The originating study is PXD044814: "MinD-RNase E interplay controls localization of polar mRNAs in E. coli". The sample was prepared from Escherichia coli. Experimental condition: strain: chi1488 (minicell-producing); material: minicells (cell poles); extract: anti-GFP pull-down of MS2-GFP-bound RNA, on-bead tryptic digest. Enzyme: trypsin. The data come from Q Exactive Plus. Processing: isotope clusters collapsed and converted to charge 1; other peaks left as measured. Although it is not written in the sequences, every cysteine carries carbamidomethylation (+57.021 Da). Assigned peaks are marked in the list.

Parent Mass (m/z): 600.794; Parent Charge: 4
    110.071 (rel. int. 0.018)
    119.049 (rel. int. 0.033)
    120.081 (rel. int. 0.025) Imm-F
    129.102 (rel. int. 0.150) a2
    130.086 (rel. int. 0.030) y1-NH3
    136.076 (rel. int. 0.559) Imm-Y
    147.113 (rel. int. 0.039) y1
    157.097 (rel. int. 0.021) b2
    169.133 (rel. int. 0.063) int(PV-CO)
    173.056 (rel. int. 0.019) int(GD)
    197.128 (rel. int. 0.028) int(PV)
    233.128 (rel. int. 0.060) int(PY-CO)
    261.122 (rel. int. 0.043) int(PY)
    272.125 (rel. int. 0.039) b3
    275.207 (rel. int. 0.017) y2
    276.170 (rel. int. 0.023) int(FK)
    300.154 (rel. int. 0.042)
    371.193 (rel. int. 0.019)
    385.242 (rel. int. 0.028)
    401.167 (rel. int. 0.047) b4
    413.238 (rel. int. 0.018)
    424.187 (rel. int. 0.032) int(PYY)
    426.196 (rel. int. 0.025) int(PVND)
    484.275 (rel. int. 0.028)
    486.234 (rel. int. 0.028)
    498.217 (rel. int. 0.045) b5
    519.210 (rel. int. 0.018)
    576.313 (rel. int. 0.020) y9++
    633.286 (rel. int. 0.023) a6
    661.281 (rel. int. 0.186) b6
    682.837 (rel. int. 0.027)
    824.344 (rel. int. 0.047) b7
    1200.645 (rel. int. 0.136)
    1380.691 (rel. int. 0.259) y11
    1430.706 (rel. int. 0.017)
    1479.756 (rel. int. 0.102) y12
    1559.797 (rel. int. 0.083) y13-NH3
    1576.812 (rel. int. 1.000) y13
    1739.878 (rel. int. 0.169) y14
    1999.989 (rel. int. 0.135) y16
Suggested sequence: VGDEPYYPVNDNKNMELFKK
Confidence in the match: 99%
Chemical formula: C108H162N26O34S | Monoisotopic mass: 2399.1467 Da | Explained intensity: 89% | Bonds covered: 11 of 19 | Species: Escherichia coli